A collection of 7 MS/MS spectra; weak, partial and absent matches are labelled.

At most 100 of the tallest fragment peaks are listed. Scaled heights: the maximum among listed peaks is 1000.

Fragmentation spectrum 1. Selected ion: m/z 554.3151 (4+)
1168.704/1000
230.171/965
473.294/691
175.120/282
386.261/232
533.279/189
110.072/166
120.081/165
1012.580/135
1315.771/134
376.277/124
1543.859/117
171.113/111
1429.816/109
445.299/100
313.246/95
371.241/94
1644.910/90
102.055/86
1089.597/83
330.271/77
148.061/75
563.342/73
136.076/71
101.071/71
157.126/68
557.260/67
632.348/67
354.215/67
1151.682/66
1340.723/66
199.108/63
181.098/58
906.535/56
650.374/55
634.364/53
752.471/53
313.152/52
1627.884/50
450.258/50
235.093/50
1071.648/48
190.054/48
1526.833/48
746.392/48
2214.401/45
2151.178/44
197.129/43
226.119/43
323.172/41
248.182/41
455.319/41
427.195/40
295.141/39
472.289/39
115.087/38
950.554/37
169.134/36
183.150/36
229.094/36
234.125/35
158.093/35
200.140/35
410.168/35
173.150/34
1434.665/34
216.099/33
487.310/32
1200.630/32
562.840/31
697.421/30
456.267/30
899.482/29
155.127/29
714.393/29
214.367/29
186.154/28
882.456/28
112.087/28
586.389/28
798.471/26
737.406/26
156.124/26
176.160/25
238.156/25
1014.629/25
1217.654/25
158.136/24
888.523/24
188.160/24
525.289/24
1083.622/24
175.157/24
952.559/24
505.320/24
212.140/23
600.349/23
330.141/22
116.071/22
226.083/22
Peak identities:
101.071 → imm(Q)
112.087 → imm(R-NH3)
120.081 → imm(F)
158.093 → y1-NH3
169.134 → int PV-CO
171.113 → int PT-CO
175.120 → y1
181.098 → int PT-H2O
197.129 → int PV
199.108 → int PT
216.099 → int TN
229.094 → int NN
230.171 → cleaved tag
295.141 → int PTN-H2O
313.152 → int PTN
330.141 → int TNN
354.215 → y3-NH3
371.241 → y3
427.195 → int PTNN
445.299 → a2
455.319 → int K[+229.1629]P
456.267 → b2-NH3
472.289 → y4
473.294 → b2
600.349 → y5
697.421 → int PK[+229.1629]NQ
714.393 → y6
798.471 → int PK[+229.1629]NQT
882.456 → b6-NH3
899.482 → b6
1071.648 → y7
1151.682 → y8-NH3
1168.704 → y8
1315.771 → y9
1429.816 → y10
1526.833 → y11-NH3
1543.859 → y11
1627.884 → y12-NH3
1644.910 → y12
Proposed peptides:
  DK[+229.1629]PTNNFPK[+229.1629]NQTPVR [high]
Intensity explained: 61%
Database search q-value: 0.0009
Species: Homo sapiens

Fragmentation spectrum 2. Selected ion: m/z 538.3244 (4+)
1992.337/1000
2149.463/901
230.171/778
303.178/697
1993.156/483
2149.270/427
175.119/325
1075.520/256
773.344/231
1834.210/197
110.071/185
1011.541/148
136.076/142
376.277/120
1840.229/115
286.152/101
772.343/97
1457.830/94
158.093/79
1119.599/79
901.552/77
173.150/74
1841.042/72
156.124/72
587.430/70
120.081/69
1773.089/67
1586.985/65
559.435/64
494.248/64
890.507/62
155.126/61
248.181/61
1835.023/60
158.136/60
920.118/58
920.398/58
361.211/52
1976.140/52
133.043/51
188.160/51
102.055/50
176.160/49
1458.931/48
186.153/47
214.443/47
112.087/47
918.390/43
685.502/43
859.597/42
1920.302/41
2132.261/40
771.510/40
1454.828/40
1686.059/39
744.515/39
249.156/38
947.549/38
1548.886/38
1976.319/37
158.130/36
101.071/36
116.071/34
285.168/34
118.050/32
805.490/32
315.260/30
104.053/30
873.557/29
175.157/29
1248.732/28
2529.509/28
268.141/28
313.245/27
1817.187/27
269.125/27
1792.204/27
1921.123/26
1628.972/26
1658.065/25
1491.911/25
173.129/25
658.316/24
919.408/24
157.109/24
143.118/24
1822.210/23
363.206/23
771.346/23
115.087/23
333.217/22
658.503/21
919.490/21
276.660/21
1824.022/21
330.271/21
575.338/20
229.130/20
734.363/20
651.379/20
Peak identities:
101.071 → imm(Q)
102.055 → imm(E)
104.053 → imm(M)
112.087 → imm(R-NH3)
157.109 → y1-H2O
158.093 → y1-NH3
175.119 → y1
229.130 → y2-NH3
230.171 → cleaved tag
559.435 → a1
575.338 → y8²⁺
587.430 → b1
744.515 → a3
873.557 → a4
901.552 → b4
1248.732 → y9
1458.931 → b7
1586.985 → b8
1658.065 → a9
1686.059 → b9
1773.089 → b10
2149.270 → precursor
Proposed peptides:
  [+229.1629]-K[+229.1629]NAEVTK[+229.1629]QVSMAR as its M+1 isotope [fairly high]
Intensity explained: 25%
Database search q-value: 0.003
Species: Homo sapiens

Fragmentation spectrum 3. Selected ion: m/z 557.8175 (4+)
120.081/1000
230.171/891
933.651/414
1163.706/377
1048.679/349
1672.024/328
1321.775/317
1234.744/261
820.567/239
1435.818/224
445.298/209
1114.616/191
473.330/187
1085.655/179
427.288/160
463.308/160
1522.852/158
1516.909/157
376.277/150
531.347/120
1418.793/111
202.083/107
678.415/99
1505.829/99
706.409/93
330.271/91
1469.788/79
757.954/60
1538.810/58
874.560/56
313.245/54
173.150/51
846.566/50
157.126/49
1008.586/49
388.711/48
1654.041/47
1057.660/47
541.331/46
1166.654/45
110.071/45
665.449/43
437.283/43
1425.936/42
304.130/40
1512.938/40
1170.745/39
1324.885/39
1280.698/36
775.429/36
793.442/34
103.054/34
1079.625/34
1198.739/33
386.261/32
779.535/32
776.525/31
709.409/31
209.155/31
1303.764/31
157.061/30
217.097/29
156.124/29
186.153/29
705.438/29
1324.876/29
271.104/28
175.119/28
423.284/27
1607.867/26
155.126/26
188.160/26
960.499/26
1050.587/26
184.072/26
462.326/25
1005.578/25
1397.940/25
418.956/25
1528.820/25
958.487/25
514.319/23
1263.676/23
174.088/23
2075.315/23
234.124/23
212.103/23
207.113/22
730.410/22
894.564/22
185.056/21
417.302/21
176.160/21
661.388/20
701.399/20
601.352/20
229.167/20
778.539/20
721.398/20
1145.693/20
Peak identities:
120.081 → imm(F)
174.088 → int SN-CO
184.072 → int SN-H2O
202.083 → int SN
230.171 → cleaved tag
330.271 → a1
376.277 → y1
388.711 → b5-NH3²⁺
417.302 → a2
427.288 → b2-H2O
445.298 → b2
463.308 → y2
531.347 → a3
541.331 → b3-H2O
661.388 → y8²⁺
678.415 → a4
706.409 → b4
709.409 → y9-H2O²⁺
775.429 → b5-H2O
793.442 → b5
820.567 → y3
933.651 → y4
1048.679 → y5
1145.693 → y6-H2O
1163.706 → y6
1234.744 → y7
1303.764 → y8-H2O
1321.775 → y8
1418.793 → y9-NH3
1435.818 → y9
1505.829 → y10-NH3
1522.852 → y10
Proposed peptides:
  [+229.1629]-KSNFSNSADDIK[+229.1629]SK[+229.1629] [fairly high]
  K[+229.1629]SNFSNSADDIK[+229.1629]SK[+229.1629] [very low]
Too few site-determining ions to place the modification firmly.
Intensity explained: 66%
Species: Homo sapiens

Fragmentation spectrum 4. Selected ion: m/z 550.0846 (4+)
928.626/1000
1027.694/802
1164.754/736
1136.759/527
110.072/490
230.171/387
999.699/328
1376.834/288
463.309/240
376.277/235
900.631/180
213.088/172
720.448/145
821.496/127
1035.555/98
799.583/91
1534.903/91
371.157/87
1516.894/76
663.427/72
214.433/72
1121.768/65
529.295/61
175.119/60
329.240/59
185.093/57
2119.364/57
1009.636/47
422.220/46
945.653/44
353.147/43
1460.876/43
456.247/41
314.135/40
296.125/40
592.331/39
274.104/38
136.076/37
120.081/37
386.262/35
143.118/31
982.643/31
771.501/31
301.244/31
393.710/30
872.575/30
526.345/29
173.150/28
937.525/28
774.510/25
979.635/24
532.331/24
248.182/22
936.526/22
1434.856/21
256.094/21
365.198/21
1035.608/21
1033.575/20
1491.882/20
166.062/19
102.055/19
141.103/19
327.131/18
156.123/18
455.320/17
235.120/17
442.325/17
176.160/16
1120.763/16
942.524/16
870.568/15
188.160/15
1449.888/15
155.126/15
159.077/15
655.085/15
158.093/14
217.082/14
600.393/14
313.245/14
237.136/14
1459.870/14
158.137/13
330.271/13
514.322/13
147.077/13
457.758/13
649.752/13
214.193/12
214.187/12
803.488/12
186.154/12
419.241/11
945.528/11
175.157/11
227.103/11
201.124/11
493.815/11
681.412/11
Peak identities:
110.072 → imm(H)
159.077 → int TG
185.093 → int PD-CO
201.124 → int IS
213.088 → int PD
217.082 → int DT
230.171 → cleaved tag
235.120 → int HP
237.136 → int VH
256.094 → int DTG-H2O
274.104 → int DTG
296.125 → int PDT-H2O
301.244 → a1
314.135 → int PDT
329.240 → b1
371.157 → int PDTG
376.277 → y1
442.325 → b2
463.309 → y2
532.331 → y3-H2O
600.393 → int LK[+229.1629]Q[+0.9840]
663.427 → y4
720.448 → y5
799.583 → b3
803.488 → y6-H2O
821.496 → y6
900.631 → a4
928.626 → b4
936.526 → y7
999.699 → a5
1027.694 → b5
1033.575 → y8
1136.759 → a6
1164.754 → b6
1376.834 → b8
1459.870 → b9-H2O
1516.894 → b10-H2O
1534.903 → b10
Proposed peptides:
  [+229.1629]-VLK[+229.1629]Q[+0.9840]VHPDTGISSK[+229.1629] [high]
Intensity explained: 80%
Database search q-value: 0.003

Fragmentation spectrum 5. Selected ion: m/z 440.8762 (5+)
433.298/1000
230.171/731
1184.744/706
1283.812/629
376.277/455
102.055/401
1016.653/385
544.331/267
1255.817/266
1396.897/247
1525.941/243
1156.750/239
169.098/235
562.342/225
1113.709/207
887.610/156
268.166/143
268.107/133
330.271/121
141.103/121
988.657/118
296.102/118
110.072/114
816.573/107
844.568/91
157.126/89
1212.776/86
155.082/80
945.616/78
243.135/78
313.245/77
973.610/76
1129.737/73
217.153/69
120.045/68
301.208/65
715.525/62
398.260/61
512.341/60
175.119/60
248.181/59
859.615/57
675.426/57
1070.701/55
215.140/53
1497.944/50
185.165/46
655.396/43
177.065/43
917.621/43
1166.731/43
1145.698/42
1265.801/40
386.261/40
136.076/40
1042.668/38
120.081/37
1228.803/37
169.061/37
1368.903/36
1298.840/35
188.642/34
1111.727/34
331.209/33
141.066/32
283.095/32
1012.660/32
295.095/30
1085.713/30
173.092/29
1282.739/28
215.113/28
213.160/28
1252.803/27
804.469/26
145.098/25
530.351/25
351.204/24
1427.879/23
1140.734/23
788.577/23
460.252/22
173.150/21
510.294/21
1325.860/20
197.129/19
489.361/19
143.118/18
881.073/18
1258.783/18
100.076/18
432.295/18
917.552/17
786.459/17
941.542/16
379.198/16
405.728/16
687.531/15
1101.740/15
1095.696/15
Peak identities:
102.055 → imm(E)
141.103 → int PA-CO
145.098 → a2
155.082 → b2-H2O
169.098 → int PA
173.092 → b2
185.165 → int VL-CO
188.642 → y1²⁺
213.160 → int VL
215.140 → int LE-CO
217.153 → y2²⁺
230.171 → cleaved tag
243.135 → int LE
268.166 → int PAV
376.277 → y1
433.298 → y2
510.294 → int PAVLE
512.341 → b3-H2O
530.351 → b3
544.331 → y8²⁺
562.342 → y3
655.396 → int K[+229.1629]EPA
675.426 → y4
687.531 → int K[+229.1629]K[+229.1629]-CO
715.525 → int K[+229.1629]K[+229.1629]
786.459 → y5-H2O
804.469 → y5
816.573 → int TK[+229.1629]K[+229.1629]
844.568 → int K[+229.1629]K[+229.1629]E
859.615 → a4
887.610 → b4
917.552 → y6
945.616 → int TK[+229.1629]K[+229.1629]E
988.657 → a5
1016.653 → b5
1085.713 → a6
1095.696 → b6-H2O
1113.709 → b6
1156.750 → a7
1166.731 → b7-H2O
1184.744 → b7
1255.817 → a8
1265.801 → b8-H2O
1283.812 → b8
1368.903 → a9
1396.897 → b9
1497.944 → a10
1525.941 → b10
Proposed peptides:
  ATK[+229.1629]K[+229.1629]EPAVLELEGK[+229.1629] [high]
Intensity explained: 78%
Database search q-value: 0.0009
Species: Homo sapiens

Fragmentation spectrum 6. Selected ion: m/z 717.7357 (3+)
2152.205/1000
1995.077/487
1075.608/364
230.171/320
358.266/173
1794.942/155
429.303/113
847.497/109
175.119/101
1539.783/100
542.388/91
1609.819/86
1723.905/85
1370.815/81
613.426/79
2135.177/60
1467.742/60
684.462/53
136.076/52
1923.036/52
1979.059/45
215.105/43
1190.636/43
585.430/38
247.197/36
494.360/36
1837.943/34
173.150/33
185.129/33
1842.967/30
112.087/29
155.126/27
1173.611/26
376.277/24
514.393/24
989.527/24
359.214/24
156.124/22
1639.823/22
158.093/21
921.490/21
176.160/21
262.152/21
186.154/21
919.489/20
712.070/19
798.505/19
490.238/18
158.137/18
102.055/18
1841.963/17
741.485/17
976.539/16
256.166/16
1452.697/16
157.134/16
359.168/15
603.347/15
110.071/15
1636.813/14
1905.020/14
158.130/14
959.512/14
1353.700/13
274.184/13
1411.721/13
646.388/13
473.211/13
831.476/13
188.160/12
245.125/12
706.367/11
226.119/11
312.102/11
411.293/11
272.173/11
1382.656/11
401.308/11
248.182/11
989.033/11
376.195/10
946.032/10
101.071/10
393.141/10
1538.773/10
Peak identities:
102.055 → imm(E)
112.087 → imm(R-NH3)
136.076 → imm(Y)
158.093 → y1-NH3
175.119 → y1
230.171 → cleaved tag
245.125 → y2-NH3
256.166 → int ALA
262.152 → y2
358.266 → b1
359.168 → y3-NH3
376.195 → y3
393.141 → int GGYD
401.308 → a2
411.293 → b2-H2O
429.303 → b2
473.211 → y4-NH3
490.238 → y4
514.393 → a3
542.388 → b3
585.430 → a4
613.426 → b4
684.462 → b5
741.485 → b6
798.505 → b7
847.497 → y5
959.512 → y6-NH3
976.539 → y6
1075.608 → y7
1173.611 → y8-NH3
1190.636 → y8
1353.700 → y9
1467.742 → y11
1538.773 → y12
1609.819 → y13
Proposed peptides:
  [+229.1629]-KALAAGGYDVEK[+229.1629]NNSR [fairly high]
Intensity explained: 42%
Species: Homo sapiens

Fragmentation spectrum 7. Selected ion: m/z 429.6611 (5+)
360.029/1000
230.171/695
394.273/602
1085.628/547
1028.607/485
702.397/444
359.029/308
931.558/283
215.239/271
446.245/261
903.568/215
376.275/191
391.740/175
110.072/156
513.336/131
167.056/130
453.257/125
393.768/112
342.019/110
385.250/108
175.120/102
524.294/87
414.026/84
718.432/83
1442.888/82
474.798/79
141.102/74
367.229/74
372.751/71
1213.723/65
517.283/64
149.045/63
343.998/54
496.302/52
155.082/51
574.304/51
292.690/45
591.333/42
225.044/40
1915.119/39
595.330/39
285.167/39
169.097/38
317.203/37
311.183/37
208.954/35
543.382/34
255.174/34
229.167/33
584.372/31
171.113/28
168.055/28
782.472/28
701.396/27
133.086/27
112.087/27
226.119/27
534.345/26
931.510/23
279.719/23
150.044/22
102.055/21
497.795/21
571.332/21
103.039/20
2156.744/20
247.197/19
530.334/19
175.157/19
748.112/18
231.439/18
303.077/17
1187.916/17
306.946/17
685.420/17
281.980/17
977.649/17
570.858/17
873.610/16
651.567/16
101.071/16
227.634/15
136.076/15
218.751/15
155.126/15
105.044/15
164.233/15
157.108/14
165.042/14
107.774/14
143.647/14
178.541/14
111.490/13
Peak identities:
102.055 → imm(E)
112.087 → imm(R-NH3)
230.171 → cleaved tag
311.183 → y7³⁺
376.275 → y1
530.334 → b6²⁺
701.396 → y5-NH3
702.397 → b5
718.432 → y5
931.558 → y7
1028.607 → y8
1085.628 → y9
1213.723 → b8
1442.888 → y10
Proposed peptides:
  SEAGK[+229.1629]K[+229.1629]GPGRPTGSK[+229.1629] [very low]

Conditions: The sample derives from Homo sapiens. The proteins had been digested by trypsin. Analysis was carried out on Q Exactive HF-X. These are deconvoluted peaks, so an ion of higher charge, the precursor included, can appear at its 1+ m/z.